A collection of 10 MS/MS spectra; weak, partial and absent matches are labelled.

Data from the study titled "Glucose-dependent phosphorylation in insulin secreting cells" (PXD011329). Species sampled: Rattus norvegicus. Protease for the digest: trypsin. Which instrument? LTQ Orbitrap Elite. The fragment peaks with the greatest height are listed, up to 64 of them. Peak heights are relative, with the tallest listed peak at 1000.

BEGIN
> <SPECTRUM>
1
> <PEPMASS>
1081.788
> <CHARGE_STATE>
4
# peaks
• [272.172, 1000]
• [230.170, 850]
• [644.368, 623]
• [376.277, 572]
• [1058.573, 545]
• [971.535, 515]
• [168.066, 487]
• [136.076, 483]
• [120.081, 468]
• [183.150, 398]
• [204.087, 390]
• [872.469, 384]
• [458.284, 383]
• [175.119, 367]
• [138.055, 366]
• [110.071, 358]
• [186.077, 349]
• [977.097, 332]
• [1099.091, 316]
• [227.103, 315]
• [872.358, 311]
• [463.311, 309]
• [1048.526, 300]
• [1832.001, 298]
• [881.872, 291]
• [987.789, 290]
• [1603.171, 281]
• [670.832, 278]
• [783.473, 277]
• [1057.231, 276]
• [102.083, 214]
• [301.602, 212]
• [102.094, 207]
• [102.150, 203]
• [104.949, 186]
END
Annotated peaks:
120.08	imm(F)
376.28	y1+
458.28	b2+
463.31	y2+
644.37	b3+
783.47	y10++
872.47	b5+
971.54	b6+
1058.57	b7+
Candidates, best first:
1) [TMT6plex]-DLWPMVSPEDTQSLSFSEES[Phospho]PSK[TMT6plex]ETSLDISSK[TMT6plex] [unlikely, 30%]
2) [TMT6plex]-DLWPMVSPEDTQSLSFSEESPSK[TMT6plex]ETSLDIS[Phospho]SK[TMT6plex] [unlikely, 15%]
3) [TMT6plex]-DLWPMVSPEDTQSLSFSEESPS[Phospho]K[TMT6plex]ETSLDISSK[TMT6plex] [unlikely, 15%]
4) [TMT6plex]-DLWPMVSPEDTQSLS[Phospho]FSEESPSK[TMT6plex]ETSLDISSK[TMT6plex] [unlikely, 5%]
The doubt is over which residue is modified.

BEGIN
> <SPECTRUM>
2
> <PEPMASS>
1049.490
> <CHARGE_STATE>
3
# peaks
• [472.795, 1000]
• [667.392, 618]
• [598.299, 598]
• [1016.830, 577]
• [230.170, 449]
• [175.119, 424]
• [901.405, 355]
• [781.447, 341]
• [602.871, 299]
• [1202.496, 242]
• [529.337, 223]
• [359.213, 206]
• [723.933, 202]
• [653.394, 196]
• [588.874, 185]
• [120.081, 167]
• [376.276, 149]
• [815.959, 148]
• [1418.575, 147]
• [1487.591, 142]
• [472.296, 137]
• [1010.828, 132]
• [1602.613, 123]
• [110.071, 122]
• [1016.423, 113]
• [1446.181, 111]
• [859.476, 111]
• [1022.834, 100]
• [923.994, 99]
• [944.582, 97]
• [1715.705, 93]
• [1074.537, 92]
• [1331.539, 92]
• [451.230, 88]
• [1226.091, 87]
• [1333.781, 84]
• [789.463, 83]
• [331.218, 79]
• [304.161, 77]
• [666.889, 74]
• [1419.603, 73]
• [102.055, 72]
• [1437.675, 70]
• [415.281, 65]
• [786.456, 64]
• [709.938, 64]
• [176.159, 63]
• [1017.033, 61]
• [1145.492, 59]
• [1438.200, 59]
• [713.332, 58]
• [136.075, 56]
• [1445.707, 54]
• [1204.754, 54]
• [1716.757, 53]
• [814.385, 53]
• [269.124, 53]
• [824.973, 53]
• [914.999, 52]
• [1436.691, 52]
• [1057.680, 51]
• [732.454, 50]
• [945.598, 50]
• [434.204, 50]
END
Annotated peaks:
102.06	imm(E)
120.08	imm(F)
175.12	y1+
230.17	intact tag
304.16	y2+
331.22	a1+
359.21	b1+
415.28	b3++
434.20	y3-NH3+
451.23	y3+
472.30	b2+
472.80	b4++
529.34	b5++
598.30	y4+
602.87	b6++
667.39	b7++
713.33	y5+
723.93	b8++
781.45	b9++
815.96	b10-H3PO4++
859.48	b11-H3PO4++
901.41	y7+
923.99	b12-H3PO4++
944.58	b4+
1016.42	y8+
1016.83	p-H3PO4+++
1017.03	b14-H3PO4++
1074.54	b15-H3PO4++
1202.50	y10+
1226.09	b18-H3PO4++
1331.54	y11+
1333.78	b7+
1418.58	y12+
1437.68	b21-H3PO4++
1487.59	y13-H3PO4+
1602.61	y14-H3PO4+
1715.71	y15-H3PO4+
Candidates, best first:
1) [TMT6plex]-ELK[TMT6plex]DLFELDS[Phospho]SEGEDSTDFFER [confident, 98%]

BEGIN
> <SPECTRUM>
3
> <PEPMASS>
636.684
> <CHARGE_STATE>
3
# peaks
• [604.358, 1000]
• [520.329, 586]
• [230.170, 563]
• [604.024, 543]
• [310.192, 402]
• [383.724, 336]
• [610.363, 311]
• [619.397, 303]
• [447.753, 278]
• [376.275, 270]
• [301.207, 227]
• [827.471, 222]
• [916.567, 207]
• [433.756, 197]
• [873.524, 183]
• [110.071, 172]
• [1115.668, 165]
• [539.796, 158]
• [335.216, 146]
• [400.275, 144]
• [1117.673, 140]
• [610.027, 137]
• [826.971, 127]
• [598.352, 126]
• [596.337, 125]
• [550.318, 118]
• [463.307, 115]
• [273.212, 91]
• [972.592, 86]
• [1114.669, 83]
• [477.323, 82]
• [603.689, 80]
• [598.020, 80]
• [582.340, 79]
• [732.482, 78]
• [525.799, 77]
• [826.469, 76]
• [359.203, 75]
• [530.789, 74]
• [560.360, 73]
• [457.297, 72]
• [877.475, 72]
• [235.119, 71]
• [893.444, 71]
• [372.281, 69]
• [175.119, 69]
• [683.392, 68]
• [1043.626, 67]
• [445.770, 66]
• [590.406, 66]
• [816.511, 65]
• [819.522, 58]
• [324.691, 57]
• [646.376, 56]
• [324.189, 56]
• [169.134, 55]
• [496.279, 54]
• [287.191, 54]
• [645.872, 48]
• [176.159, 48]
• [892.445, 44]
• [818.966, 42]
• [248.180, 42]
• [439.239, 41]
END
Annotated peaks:
230.17	intact tag
376.28	y1+
383.72	b5-H3PO4++
447.75	b6-H3PO4++
463.31	y2+
496.28	b7-H3PO4++
520.33	y3+
539.80	b8-H3PO4++
596.34	b9-H3PO4++
598.35	b3+
604.02	p-H3PO4+++
604.36	p-H3PO4+++ iso1
619.40	y4+
645.87	b10-H3PO4++
646.38	b10-H3PO4++ iso1
732.48	y5+
916.57	y7+
Candidates, best first:
1) [TMT6plex]-DRPVS[Phospho]QPSLVGSK[TMT6plex] [probable, 95%]

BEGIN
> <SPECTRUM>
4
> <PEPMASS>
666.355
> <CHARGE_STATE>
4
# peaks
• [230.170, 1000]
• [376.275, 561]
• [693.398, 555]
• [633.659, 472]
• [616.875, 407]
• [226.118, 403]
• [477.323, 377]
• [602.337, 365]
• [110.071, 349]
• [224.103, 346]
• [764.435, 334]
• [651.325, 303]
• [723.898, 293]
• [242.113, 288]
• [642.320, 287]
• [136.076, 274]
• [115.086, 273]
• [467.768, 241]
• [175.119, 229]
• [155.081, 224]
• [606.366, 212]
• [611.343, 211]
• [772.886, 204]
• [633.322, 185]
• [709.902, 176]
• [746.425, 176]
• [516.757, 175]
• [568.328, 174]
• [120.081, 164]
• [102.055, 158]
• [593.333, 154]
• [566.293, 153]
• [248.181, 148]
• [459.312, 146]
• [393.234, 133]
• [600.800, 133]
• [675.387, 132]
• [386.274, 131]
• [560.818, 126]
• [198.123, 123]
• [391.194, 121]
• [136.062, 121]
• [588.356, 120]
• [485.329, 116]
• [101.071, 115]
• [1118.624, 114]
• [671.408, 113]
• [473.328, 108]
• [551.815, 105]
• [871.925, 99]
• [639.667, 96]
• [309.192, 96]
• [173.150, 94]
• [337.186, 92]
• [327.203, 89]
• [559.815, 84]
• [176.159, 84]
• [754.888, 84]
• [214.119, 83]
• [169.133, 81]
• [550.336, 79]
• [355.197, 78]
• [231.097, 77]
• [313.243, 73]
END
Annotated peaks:
101.07	imm(Q)
102.06	imm(E)
224.10	int. PGS-H2O
230.17	intact tag
242.11	int. PGS
355.20	int. PGSL
376.28	y1+
386.27	b1+
459.31	y2-H2O+
467.77	b7-H3PO4++
477.32	y2+
516.76	b7++
559.82	y9++
560.82	b9-H3PO4++
566.29	b8++
588.36	y3-H2O+
600.80	b9-H2O++
606.37	y3+
611.34	b10-H3PO4++
651.33	b10-H2O++
675.39	y4-H2O+
693.40	y4+
723.90	b12-H3PO4++
746.43	y5-H2O+
764.44	y5+
772.89	b12++
1118.62	y9+
Candidates, best first:
1) [TMT6plex]-RPLS[Phospho]GPDVSTPQPGSLASETK[TMT6plex] [confident, 99%]

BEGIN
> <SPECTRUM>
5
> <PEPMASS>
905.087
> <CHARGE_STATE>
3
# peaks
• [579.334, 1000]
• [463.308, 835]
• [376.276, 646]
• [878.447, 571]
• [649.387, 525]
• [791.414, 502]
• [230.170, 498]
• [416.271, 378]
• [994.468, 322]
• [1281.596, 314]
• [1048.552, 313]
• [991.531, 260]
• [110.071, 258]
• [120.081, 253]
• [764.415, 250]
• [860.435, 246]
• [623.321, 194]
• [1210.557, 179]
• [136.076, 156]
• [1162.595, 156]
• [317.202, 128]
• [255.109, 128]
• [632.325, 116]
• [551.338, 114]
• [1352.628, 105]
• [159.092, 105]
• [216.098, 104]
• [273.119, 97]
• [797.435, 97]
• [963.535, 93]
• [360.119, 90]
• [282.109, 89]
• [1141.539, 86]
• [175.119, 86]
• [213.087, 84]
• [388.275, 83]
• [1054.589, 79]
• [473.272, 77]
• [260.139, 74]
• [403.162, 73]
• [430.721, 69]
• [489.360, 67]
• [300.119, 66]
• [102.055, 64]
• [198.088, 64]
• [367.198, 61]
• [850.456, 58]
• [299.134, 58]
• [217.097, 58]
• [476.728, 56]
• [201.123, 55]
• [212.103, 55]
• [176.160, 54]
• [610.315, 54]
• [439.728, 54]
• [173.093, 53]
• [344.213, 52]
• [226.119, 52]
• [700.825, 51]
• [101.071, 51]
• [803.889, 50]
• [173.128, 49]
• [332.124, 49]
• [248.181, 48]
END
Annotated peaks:
120.08	imm(F)
136.08	imm(Y)
159.09	imm(W)
173.09	int. TA
173.13	int. SL-CO
198.09	int. NT-H2O
201.12	int. SL
213.09	int. PD
216.10	int. NT
230.17	intact tag
255.11	int. GNT-H2O
273.12	int. GNT
282.11	int. PDS-H2O
300.12	int. PDS
317.20	b1+
376.28	y1+
388.28	a2+
416.27	b2+
463.31	y2+
551.34	a3+
579.33	b3+
649.39	y3+
764.42	y4+
791.41	b5+
850.46	a6+
860.44	b6-H2O+
878.45	b6+
963.54	a7+
991.53	b7+
994.47	y6+
1048.55	b8+
1141.54	y7+
1162.60	b9+
1210.56	y8-H3PO4+
1281.60	y9-H3PO4+
1352.63	y10-H3PO4+
Candidates, best first:
1) [TMT6plex]-SVYPDSLGNTAAS[Phospho]FDDDWSK[TMT6plex] [confident, 98%]

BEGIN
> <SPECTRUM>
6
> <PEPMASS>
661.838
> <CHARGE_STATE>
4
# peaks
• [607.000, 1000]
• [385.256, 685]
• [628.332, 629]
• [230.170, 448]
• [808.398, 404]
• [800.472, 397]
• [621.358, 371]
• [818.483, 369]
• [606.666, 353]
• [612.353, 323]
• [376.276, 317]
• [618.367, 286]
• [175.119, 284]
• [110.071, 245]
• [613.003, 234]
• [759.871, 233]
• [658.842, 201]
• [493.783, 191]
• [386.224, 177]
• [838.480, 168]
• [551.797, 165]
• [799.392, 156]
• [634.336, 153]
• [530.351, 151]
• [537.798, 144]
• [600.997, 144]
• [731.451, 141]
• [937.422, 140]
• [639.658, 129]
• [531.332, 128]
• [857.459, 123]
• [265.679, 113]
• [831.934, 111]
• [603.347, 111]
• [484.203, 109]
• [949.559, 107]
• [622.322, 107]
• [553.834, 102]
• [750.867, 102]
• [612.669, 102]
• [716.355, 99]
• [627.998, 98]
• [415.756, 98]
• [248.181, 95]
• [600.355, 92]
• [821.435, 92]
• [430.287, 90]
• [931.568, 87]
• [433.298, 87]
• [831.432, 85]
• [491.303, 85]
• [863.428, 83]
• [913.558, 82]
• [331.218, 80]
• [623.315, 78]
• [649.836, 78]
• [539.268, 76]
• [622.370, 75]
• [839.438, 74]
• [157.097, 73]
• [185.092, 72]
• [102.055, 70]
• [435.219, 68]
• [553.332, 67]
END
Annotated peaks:
175.12	y1+
230.17	intact tag
331.22	b1+
415.76	y6++
430.29	b2+
493.78	y8-H3PO4++
531.33	b3+
600.36	b4-H2O+
618.37	b4+
658.84	y12-H3PO4++
716.36	y13-H3PO4++
731.45	b5+
759.87	y14-H3PO4++
800.47	b6-H2O+
808.40	y15-H3PO4++
818.48	b6+
913.56	b7-H2O+
931.57	b7+
Candidates, best first:
1) [TMT6plex]-TVTSLSLPSDGTGDSS[Phospho]PGSGK[TMT6plex]R [likely, 75%]
2) [TMT6plex]-TVTSLSLPSDGTGDS[Phospho]SPGSGK[TMT6plex]R [unlikely, 25%]
The doubt is over which residue is modified.

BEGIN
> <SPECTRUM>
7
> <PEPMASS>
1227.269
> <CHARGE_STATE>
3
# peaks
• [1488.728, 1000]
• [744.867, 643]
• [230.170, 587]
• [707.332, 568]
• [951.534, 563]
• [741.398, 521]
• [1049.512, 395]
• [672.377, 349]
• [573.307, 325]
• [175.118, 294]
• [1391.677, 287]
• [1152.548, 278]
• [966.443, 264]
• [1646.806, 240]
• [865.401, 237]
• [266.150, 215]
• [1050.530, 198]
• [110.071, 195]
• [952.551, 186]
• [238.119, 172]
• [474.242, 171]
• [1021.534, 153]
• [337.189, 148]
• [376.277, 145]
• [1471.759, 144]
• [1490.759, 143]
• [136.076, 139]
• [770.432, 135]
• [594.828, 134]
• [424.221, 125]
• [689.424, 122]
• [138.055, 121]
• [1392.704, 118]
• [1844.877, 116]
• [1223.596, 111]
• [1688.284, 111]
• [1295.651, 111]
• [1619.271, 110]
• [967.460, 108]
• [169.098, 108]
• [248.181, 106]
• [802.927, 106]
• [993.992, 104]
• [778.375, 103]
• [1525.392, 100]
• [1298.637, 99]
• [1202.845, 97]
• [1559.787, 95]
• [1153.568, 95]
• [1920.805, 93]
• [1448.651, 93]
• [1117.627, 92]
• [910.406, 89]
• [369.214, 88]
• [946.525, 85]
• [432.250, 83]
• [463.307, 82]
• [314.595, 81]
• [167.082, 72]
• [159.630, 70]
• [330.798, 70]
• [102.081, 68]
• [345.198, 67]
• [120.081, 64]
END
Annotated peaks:
169.10	int. AP
175.12	y1+
230.17	intact tag
266.15	int. APP
337.19	int. APPA
345.20	b1+
369.21	int. LPSA
424.22	int. PPAAS
474.24	b2+
573.31	b3+
672.38	b4+
707.33	y7+
741.40	b5-H3PO4+
744.87	y16++
778.38	y8+
865.40	y9+
951.53	b7-H3PO4+
966.44	y10+
1049.51	b7+
1152.55	y12+
1223.60	y13+
1391.68	y15+
1488.73	y16+
1646.81	y18+
Candidates, best first:
1) [TMT6plex]-DEVVS[Phospho]PLPSALQGSSGSLSAPPAASVTSAPSSSSSR [probable, 90%]

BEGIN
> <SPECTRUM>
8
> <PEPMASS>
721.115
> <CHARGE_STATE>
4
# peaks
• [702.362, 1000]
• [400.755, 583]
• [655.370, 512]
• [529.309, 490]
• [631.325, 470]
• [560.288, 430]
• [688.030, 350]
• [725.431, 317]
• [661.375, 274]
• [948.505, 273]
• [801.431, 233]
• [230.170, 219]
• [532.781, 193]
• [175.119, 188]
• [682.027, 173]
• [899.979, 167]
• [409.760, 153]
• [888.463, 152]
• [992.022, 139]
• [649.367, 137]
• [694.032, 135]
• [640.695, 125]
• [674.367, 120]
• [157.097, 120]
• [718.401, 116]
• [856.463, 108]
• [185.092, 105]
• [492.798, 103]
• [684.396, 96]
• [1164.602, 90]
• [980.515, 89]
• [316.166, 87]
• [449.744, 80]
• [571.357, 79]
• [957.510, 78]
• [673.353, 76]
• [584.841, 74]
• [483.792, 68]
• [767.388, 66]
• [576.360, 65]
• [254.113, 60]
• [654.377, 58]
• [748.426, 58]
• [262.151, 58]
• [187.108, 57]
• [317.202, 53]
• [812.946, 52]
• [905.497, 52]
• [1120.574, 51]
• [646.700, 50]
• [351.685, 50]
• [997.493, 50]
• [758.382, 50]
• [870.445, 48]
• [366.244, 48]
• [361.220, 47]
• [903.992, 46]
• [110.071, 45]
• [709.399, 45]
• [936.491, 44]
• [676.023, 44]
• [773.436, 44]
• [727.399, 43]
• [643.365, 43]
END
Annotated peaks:
157.10	int. SP-CO
175.12	y1+
185.09	int. SP
187.11	int. VS
230.17	intact tag
262.15	y2+
317.20	b1+
361.22	y3+
560.29	b3+
571.36	y5+
576.36	y9-H3PO4++
631.33	b4+
674.37	a5+
684.40	y11-H3PO4++
702.36	b5+
725.43	y7+
748.43	y12-H3PO4++
773.44	a6+
801.43	b6+
812.95	y13-H3PO4++
856.46	y14-H3PO4++
870.45	b7-H2O+
888.46	b7+
899.98	y15-H3PO4++
948.51	y16-H3PO4++
992.02	y17-H3PO4++
997.49	y16++
Candidates, best first:
1) [TMT6plex]-SQDAAVSPSSEQSEK[TMT6plex]S[Phospho]PGPIVSR [probable, 95%]

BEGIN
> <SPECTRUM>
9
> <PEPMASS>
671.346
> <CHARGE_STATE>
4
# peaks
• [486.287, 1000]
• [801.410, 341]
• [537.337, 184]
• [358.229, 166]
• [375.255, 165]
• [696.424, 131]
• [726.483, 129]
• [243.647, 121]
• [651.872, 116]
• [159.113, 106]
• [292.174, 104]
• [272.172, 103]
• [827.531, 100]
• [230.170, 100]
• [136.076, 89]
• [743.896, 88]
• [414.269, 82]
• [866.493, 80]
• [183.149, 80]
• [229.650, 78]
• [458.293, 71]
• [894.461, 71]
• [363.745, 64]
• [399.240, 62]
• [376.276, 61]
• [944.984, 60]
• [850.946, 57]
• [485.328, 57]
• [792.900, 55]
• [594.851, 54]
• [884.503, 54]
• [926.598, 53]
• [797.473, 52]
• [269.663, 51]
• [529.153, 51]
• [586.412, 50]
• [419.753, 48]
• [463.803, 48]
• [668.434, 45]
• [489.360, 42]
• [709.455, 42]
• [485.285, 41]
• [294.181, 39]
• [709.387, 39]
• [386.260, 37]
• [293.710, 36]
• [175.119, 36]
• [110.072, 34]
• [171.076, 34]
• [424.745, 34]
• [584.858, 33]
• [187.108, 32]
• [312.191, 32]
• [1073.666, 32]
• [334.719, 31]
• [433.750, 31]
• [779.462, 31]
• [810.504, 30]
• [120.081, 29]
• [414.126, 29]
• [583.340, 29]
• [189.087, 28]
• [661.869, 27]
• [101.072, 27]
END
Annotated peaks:
101.07	imm(Q)
120.08	imm(F)
159.11	int. SV-CO
171.08	int. TS-H2O
175.12	y1+
187.11	int. SV
189.09	int. TS
230.17	intact tag
272.17	y2+
294.18	int. PLT-H2O
312.19	int. PLT
358.23	b1+
363.75	y4++
414.27	y5++
458.29	a2+
463.80	y6++
486.29	b2+
537.34	y7++
583.34	b3+
594.85	y8++
651.87	y9++
668.43	a4+
696.42	b4+
709.39	y10++
709.46	y4-NH3+
726.48	y4+
743.90	y11-H3PO4++
779.46	b5-H2O+
797.47	b5+
801.41	y12-H3PO4++
810.50	y5-NH3+
827.53	y5+
850.95	y13-H3PO4++
866.49	b6-H2O+
884.50	b6+
894.46	y14-H3PO4++
926.60	y6+
944.98	y15-H3PO4++
1073.67	y7+
Candidates, best first:
1) [TMT6plex]-QQPLTSVDS[Phospho]DNDFVTPK[TMT6plex]PR [confident, 99%]

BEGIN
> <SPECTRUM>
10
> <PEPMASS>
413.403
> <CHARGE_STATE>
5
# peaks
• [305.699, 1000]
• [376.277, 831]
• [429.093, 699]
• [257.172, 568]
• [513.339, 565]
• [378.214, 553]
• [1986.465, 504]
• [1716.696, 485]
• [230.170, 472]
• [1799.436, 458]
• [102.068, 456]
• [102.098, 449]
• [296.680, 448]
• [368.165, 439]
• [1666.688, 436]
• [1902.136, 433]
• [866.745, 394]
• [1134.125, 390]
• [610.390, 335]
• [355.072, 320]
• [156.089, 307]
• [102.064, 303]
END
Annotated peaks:
230.17	intact tag
257.17	y2++
296.68	b3-H3PO4++
305.70	y3++
376.28	y1+
378.21	b4-H3PO4++
513.34	y2+
610.39	y3+
Candidates, best first:
1) [TMT6plex]-RHS[Phospho]YENDGGQPHK[TMT6plex] [probable, 90%]